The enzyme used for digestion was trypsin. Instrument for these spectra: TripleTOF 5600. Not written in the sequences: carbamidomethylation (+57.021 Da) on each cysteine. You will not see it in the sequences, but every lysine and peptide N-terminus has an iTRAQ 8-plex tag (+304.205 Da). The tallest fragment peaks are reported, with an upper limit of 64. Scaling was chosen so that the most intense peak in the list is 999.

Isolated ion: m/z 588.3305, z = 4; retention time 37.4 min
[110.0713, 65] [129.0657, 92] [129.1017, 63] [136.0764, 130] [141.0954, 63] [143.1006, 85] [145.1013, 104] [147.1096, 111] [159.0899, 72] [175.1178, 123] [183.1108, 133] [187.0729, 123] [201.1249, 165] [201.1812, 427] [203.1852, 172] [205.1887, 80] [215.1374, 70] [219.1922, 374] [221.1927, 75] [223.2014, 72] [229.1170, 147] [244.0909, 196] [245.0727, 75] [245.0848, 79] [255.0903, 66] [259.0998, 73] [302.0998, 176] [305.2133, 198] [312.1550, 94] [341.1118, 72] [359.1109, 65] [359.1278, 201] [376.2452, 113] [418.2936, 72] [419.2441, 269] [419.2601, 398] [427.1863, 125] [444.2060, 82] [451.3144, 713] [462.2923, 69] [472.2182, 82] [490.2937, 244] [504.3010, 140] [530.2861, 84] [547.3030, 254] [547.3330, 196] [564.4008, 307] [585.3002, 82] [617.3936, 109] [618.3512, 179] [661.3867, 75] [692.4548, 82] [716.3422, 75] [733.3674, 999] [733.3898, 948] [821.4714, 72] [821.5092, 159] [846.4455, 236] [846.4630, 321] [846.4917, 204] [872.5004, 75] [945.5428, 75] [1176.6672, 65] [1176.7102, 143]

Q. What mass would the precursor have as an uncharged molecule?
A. Neutral mass = 4 × (m/z − 1.00728) = 2349.293 Da.

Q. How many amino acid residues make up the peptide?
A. Number of residues: 17.

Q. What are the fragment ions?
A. 451.31: y1 | 564.40: y2 | 692.45: y3 | 821.51: y4 | 419.26: b1 | 490.29: b2 | 618.35: b4 | 733.37: b5 | 846.46: b6 | 945.54: b7 | 530.29: b3-NH3 | 716.34: b5-NH3 | 462.29: a2 | 244.09: int. GAD | 302.10: int. GED | 305.21: intact tag

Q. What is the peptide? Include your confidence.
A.
1. NAGADLVGGEDLIEQIK (99%)

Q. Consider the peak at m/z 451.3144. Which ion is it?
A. m/z 451.3144 is due to y1, that is, the last residue (K), charge 1+.

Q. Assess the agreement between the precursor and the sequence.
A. The error is -3.1 ppm, given a calculated m/z of 588.3323.